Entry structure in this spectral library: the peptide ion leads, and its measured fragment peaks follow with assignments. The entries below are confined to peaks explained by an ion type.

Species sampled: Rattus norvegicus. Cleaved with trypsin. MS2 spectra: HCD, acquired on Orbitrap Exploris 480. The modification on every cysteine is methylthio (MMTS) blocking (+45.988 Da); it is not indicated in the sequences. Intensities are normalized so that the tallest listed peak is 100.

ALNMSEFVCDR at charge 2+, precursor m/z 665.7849
120.081[100] F immonium
157.133[37] a2
175.119[46] y1
185.128[20] b2
299.171[29] b3
439.140[9] y3
685.278[20] y5
814.315[16] y6
901.353[52] y7
1032.392[19] y8
1146.436[27] y9
ID confidence: firm

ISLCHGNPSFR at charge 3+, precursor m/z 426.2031
110.071[15] H immonium
120.081[3] F immonium
173.128[19] a2
175.119[6] y1
183.113[4] b2-H2O
201.123[100] b2
253.640[2] y4 2+
259.069[3] int. CH-CO
287.063[5] int. CH
407.702[23] y7 2+
409.220[2] y3
473.689[2] y8-NH3 2+
482.200[15] y8 2+
487.182[2] int. SLCH
506.272[13] y4
538.743[8] y9 2+
573.749[3] y10-NH3 2+
582.258[32] y10 2+
620.310[11] y5
677.337[28] y6
814.395[9] y7
963.397[7] y8
ID confidence: firm

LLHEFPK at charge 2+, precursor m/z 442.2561
110.071[45] H immonium
120.081[4] F immonium
129.102[30] y1-H2O
130.086[11] y1-NH3
147.113[22] y1
199.180[54] a2
226.155[7] y2-H2O
227.175[10] b2
244.165[26] y2
251.150[7] int. LH
267.109[15] int. HE
329.171[100] y5 2+
364.234[14] b3
380.195[5] int. LHE
385.713[33] y6 2+
391.235[21] y3
396.165[14] int. HEF-H2O
414.177[26] int. HEF
475.263[3] b4-H2O
493.280[10] b4
502.268[5] y4-H2O
520.276[19] y4
527.261[6] int. LHEF
657.335[60] y5
770.419[16] y6
ID confidence: firm

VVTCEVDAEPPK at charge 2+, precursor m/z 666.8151
129.102[5] y1-H2O
147.113[7] y1
171.149[96] a2
199.144[52] b2
201.124[6] int. VT
223.057[11] int. TC-CO
244.166[12] y2
251.051[9] int. TC
282.184[5] b3-H2O
300.192[10] b3
341.218[100] y3
380.095[11] int. TCE
470.260[6] y4
479.161[4] int. VTCE
541.299[8] y5
608.274[6] y11-H2O 2+
656.324[17] y6
657.808[5] precursor-H2O 2+
755.392[21] y7
884.434[24] y8
1033.436[23] y9
1134.481[74] y10
1233.557[6] y11
ID confidence: firm